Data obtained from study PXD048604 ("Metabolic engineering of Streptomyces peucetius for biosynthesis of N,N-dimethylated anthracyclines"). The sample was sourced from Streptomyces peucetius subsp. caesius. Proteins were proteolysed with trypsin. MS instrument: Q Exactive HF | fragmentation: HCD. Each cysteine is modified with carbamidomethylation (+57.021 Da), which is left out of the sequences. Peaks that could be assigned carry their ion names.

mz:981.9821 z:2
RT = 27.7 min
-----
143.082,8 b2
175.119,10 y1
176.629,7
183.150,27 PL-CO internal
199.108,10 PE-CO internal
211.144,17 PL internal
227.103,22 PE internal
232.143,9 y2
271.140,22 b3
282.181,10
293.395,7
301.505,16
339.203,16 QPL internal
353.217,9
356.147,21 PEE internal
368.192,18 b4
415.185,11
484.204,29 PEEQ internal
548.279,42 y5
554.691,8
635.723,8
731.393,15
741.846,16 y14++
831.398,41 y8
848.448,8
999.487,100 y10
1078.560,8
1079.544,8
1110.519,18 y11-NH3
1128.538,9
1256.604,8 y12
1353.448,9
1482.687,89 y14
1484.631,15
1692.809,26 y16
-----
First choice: AAQPLPEEQPAPADSTQGR (prob. 99%)
Modified residues: none; Precursor mass error: +2.7 ppm; Explained intensity: 79%; Bonds covered: 10 of 18; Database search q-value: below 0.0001